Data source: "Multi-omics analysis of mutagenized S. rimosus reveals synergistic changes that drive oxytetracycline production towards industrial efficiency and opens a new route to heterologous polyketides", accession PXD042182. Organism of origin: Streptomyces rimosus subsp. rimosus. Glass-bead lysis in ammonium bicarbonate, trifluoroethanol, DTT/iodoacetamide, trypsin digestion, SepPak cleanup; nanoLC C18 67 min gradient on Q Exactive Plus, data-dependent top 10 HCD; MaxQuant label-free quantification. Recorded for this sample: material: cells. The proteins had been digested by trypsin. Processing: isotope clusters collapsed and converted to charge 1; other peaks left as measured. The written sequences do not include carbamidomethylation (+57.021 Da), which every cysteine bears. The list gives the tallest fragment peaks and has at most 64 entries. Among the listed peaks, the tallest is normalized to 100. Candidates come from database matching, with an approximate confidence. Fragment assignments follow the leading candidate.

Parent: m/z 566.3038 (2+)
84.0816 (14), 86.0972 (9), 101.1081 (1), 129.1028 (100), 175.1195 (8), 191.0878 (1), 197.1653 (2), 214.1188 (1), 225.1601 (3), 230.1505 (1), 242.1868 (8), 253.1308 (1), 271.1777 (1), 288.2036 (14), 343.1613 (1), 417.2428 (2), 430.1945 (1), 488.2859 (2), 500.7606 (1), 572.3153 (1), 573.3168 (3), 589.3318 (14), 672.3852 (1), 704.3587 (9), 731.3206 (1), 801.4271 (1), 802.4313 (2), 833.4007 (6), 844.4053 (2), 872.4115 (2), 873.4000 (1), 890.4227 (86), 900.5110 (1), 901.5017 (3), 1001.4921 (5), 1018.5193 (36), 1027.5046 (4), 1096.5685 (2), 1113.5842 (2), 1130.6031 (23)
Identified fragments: y1 175.1195; y2 288.2036; y3 417.2428; y4 488.2859; y5 589.3318; y6 704.3587; y7 833.4007; y8 890.4227; y9 1018.5193; b2 242.1868; b8 844.4053; y2-NH3 271.1777; y8-H2O 872.4115; y8-NH3 873.4000; y9-NH3 1001.4921; y9-H2O^2 500.7606; b2-NH3 225.1601; int KGED 430.1945; K-NH3 immonium 84.0816; L/I immonium 86.0972; K immonium 101.1081
Putative IDs:
1) LKGEDTAEIR | very strong, 99%
Modified residues: none
Chemical formula: C47H82N14O18
Calculated monoisotopic mass: 1130.5932 Da
Bond coverage: 9 of 9
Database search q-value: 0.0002
Protein match: Chaperone protein DnaK (dnaK1, A0ABY3Z805)
Residues: 547-556
Species: Streptomyces rimosus
Neutral mass: 1130.593 Da
Stretches of unproven order: none